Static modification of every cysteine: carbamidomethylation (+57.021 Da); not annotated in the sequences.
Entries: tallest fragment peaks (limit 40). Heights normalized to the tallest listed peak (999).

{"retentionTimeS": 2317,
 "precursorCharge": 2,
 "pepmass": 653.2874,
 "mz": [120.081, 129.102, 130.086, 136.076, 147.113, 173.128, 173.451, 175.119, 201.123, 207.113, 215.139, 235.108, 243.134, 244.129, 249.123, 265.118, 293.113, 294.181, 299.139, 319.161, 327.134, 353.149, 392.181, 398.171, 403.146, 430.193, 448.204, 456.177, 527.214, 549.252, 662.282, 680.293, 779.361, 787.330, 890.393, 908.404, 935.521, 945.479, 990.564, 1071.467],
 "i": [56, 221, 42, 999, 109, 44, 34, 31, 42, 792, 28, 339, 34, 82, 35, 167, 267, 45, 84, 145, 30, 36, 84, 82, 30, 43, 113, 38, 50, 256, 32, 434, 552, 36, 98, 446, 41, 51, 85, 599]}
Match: AYYEVMTEGDK - 99%
PTMs: none; Precursor error: +0.6 ppm; Matched intensity: 91%; Bond coverage: 8 of 10; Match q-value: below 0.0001; Observed mass: 1304.560 Da
Assignments:
y1	147.113
y3	319.161
y4	448.204
y5	549.252
y6	680.293
y7	779.361
y8	908.404
y9	1071.467
b2	235.108
b3	398.171
b4	527.214
y1-H2O	129.102
y1-NH3	130.086
y2-H2O	244.129
y4-H2O	430.193
y6-H2O	662.282
y8-H2O	890.393
a2	207.113
internal-YE-CO	265.118
internal-YE	293.113
internal-YY-CO	299.139
internal-YY	327.134
internal-YEV	392.181
internal-TEGD	403.146
internal-YYE	456.177
Y immonium	136.076

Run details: The study covers Sulfurospirillum multivorans and Sulfurospirillum cavolei NBRC 109482. Sample details: material: cells; extract: crude extract, short SDS gel cleanup. enzyme=trypsin. Acquisition: HCD on Orbitrap Fusion.